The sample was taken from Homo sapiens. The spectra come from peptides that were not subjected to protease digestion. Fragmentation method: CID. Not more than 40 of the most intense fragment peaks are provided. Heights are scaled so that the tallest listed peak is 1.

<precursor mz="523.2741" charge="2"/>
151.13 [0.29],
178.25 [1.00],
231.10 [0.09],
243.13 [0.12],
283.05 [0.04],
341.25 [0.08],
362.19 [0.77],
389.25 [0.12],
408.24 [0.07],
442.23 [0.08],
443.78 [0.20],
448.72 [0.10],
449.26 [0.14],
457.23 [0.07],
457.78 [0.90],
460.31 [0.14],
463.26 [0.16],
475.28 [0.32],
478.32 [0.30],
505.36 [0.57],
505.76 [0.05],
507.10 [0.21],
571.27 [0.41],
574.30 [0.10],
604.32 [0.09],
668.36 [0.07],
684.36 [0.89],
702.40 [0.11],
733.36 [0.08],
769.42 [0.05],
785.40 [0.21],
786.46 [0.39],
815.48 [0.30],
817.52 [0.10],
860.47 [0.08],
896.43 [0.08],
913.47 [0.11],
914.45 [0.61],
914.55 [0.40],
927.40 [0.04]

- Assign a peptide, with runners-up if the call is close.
  ALQEELTEL [near certain, 99%]

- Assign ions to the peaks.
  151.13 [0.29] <none>,
178.25 [1.00] <none>,
231.10 [0.09] <none>,
243.13 [0.12] <y2-H2O>,
283.05 [0.04] <none>,
341.25 [0.08] <none>,
362.19 [0.77] <y3>,
389.25 [0.12] <none>,
408.24 [0.07] <none>,
442.23 [0.08] <b4>,
443.78 [0.20] <none>,
448.72 [0.10] <none>,
449.26 [0.14] <none>,
457.23 [0.07] <none>,
457.78 [0.90] <none>,
460.31 [0.14] <none>,
463.26 [0.16] <none>,
475.28 [0.32] <y4>,
478.32 [0.30] <none>,
505.36 [0.57] <none>,
505.76 [0.05] <none>,
507.10 [0.21] <none>,
571.27 [0.41] <b5>,
574.30 [0.10] <none>,
604.32 [0.09] <y5>,
668.36 [0.07] <none>,
684.36 [0.89] <b6>,
702.40 [0.11] <none>,
733.36 [0.08] <y6>,
769.42 [0.05] <none>,
785.40 [0.21] <b7>,
786.46 [0.39] <none>,
815.48 [0.30] <none>,
817.52 [0.10] <none>,
860.47 [0.08] <none>,
896.43 [0.08] <b8-H2O>,
913.47 [0.11] <none>,
914.45 [0.61] <b8>,
914.55 [0.40] <none>,
927.40 [0.04] <none>